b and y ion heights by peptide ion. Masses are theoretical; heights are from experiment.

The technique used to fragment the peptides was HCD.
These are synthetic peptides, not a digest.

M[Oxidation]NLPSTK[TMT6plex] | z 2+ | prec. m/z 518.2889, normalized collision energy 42
1) 774.492(300) <y5>
2) 661.408(10000) <y4>
3) 564.355(2600) <y3>
4) 477.323(1700) <y2>
5) 376.276(2700) <y1>
6) 375.170(2600) <b3>
7) 331.208(600) <y4^2>
8) 262.086(5498) <b2>

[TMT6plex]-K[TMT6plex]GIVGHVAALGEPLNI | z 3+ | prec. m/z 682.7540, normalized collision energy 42
1) 1050.682(200) <b6>
2) 913.624(400) <b5>
3) 856.602(200) <b4>
4) 795.990(100) <b12^2>
5) 757.534(300) <b3>
6) 731.469(200) <b11^2>
7) 702.958(200) <b10^2>
8) 646.416(2100) <b9^2>
9) 644.450(100) <b2>
10) 610.898(3999) <b8^2>
11) 587.428(200) <b1>
12) 575.379(3301) <b7^2>
13) 525.845(10000) <b6^2>
14) 457.315(2200) <b5^2>
15) 456.282(300) <y4>
16) 428.805(500) <b4^2>
17) 379.270(400) <b3^2>
18) 294.218(100) <b1^2>
19) 246.145(800) <y2>
20) 132.102(200) <y1>

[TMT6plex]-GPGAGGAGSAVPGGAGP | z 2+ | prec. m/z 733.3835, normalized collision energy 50
1) 912.474(1200) <b10>
2) 841.437(6401) <b9>
3) 754.405(4099) <b8>
4) 697.383(2400) <b7>
5) 626.346(6802) <b6>
6) 569.324(2600) <b5>
7) 512.303(3201) <b4>
8) 455.225(1899) <y6>
9) 441.266(3401) <b3>
10) 384.244(400) <b2>
11) 358.172(800) <y5>
12) 301.151(400) <y4>
13) 287.192(4900) <b1>
14) 173.092(10000) <y2>
15) 116.071(7798) <y1>

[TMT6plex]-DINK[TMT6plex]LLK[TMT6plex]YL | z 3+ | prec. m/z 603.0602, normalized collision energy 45
1) 1155.750(300) <b6>
2) 1042.666(400) <b5>
3) 929.582(600) <b4>
4) 878.591(1000) <y5>
5) 765.507(2000) <y4>
6) 731.992(700) <y8^2>
7) 675.450(600) <y7^2>
8) 652.423(2600) <y3>
9) 618.428(200) <y6^2>
10) 578.379(2400) <b6^2>
11) 572.324(2200) <b3>
12) 521.837(3799) <b5^2>
13) 465.295(3799) <b4^2>
14) 458.281(2200) <b2>
15) 345.197(10000) <b1>
16) 295.165(200) <y2>

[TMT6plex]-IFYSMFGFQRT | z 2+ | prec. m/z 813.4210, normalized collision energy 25
1) 1350.675(700) <b9>
2) 1283.588(7300) <y10>
3) 1222.617(1400) <b8>
4) 1136.519(2600) <y9>
5) 1075.548(1300) <b7>
6) 1018.527(1700) <b6>
7) 973.456(2000) <y8>
8) 886.424(1000) <y7>
9) 871.459(2700) <b5>
10) 755.383(900) <y6>
11) 753.892(7900) <b10^2>
12) 740.418(1300) <b4>
13) 653.386(2600) <b3>
14) 608.315(1100) <y5>
15) 490.323(4299) <b2>
16) 404.225(500) <y3>
17) 343.254(10000) <b1>

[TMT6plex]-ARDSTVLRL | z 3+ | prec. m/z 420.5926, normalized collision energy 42
1) 859.484(1100) <b6>
2) 803.462(1400) <y7>
3) 760.415(1700) <b5>
4) 688.435(2400) <y6>
5) 601.403(2000) <y5>
6) 500.355(5298) <y4>
7) 486.787(2900) <b7^2>
8) 457.308(600) <b2>
9) 430.245(4800) <b6^2>
10) 401.287(6802) <y3>
11) 380.711(6802) <b5^2>
12) 330.187(1899) <b4^2>
13) 301.207(4399) <b1>
14) 288.203(10000) <y2>
15) 286.671(6699) <b3^2>
16) 250.681(7998) <y4^2>
17) 229.158(6099) <b2^2>
18) 132.102(1200) <y1>

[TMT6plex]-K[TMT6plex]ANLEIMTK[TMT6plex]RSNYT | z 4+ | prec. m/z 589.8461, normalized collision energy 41
1) 1471.778(100) <y10>
2) 1342.735(200) <y9>
3) 1229.651(200) <y8>
4) 1098.610(200) <y7>
5) 885.474(400) <y13^2>
6) 849.956(300) <y12^2>
7) 792.935(300) <y11^2>
8) 772.508(300) <b3>
9) 736.392(400) <y10^2>
10) 680.407(500) <b8^2>
11) 671.871(1100) <y9^2>
12) 629.883(800) <b7^2>
13) 615.329(200) <y8^2>
14) 587.428(300) <b1>
15) 573.026(1100) <b9^3>
16) 564.363(3201) <b6^2>
17) 549.809(200) <y7^2>
18) 507.821(10000) <b5^2>
19) 443.300(2400) <b4^2>
20) 386.758(5801) <b3^2>
21) 329.736(1200) <b2^2>
22) 294.218(2000) <b1^2>
23) 283.129(600) <y2>
24) 120.066(600) <y1>

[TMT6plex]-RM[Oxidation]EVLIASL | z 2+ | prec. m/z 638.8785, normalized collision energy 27
1) 1145.655(100) <b8>
2) 1058.623(900) <b7>
3) 987.586(1100) <b6>
4) 874.502(800) <b5>
5) 761.418(300) <b4>
6) 662.349(300) <b3>
7) 615.408(100) <y6>
8) 573.331(8599) <b8^2>
9) 529.815(10000) <b7^2>
10) 494.297(6602) <b6^2>
11) 437.755(2100) <b5^2>
12) 403.255(300) <y4>
13) 386.271(100) <b1>
14) 381.212(600) <b4^2>
15) 290.171(1000) <y3>
16) 219.134(3401) <y2>
17) 132.102(600) <y1>

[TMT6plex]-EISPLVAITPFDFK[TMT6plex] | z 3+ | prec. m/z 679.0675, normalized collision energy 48
1) 939.571(1300) <b7>
2) 882.492(1500) <y5>
3) 868.534(2100) <b6>
4) 785.440(1500) <y4>
5) 769.466(10000) <b5>
6) 656.382(400) <b4>
7) 638.371(2700) <y3>
8) 559.329(8701) <b3>
9) 523.344(6001) <y2>
10) 472.297(3501) <b2>
11) 376.276(6802) <y1>
12) 359.213(5298) <b1>
13) 319.689(1200) <y3^2>

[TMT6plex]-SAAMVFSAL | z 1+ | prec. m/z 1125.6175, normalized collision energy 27
1) 994.523(3899) <b8>
2) 923.486(4700) <b7>
3) 836.454(6602) <b6>
4) 689.385(10000) <b5>
5) 590.317(6099) <b4>
6) 459.276(2800) <b3>
7) 437.239(100) <y4>
8) 388.239(1200) <b2>
9) 317.202(600) <b1>

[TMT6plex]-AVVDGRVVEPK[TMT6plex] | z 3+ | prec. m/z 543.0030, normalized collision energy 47
1) 827.494(100) <b6>
2) 800.508(400) <y5>
3) 701.440(700) <y4>
4) 671.393(700) <b5>
5) 663.901(100) <y10^2>
6) 626.367(100) <b10^2>
7) 614.371(4199) <b4>
8) 602.371(1000) <y3>
9) 577.840(500) <b9^2>
10) 564.832(100) <y8^2>
11) 513.319(1100) <b8^2>
12) 507.319(3799) <y7^2>
13) 499.344(2800) <b3>
14) 478.808(100) <y6^2>
15) 473.328(10000) <y2>
16) 463.785(200) <b7^2>
17) 414.250(2100) <b6^2>
18) 400.758(300) <y5^2>
19) 400.276(6299) <b2>
20) 376.276(4399) <y1>
21) 301.207(7798) <b1>
22) 237.168(1300) <y2^2>

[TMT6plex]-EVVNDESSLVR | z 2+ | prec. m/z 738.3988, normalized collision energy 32
1) 1301.679(4600) <b10>
2) 1202.610(2700) <b9>
3) 1117.585(6001) <y10>
4) 1089.526(4099) <b8>
5) 1018.516(5098) <y9>
6) 1002.494(1300) <b7>
7) 919.448(4299) <y8>
8) 915.462(3601) <b6>
9) 805.405(1300) <y7>
10) 786.419(9302) <b5>
11) 690.378(10000) <y6>
12) 671.393(1700) <b4>
13) 561.336(4099) <y5>
14) 557.350(3999) <b3>
15) 458.281(3401) <b2>
16) 359.213(6201) <b1>
17) 175.119(6802) <y1>

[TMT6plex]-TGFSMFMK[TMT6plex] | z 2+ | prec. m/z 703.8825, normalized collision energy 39
1) 1076.547(2000) <y7>
2) 1031.489(1300) <b7>
3) 1019.526(800) <y6>
4) 900.449(4199) <b6>
5) 872.457(5200) <y5>
6) 785.425(2200) <y4>
7) 753.380(5498) <b5>
8) 654.385(4199) <y3>
9) 622.340(8198) <b4>
10) 535.308(5098) <b3>
11) 507.316(10000) <y2>
12) 388.239(4399) <b2>
13) 376.276(9502) <y1>
14) 331.218(5698) <b1>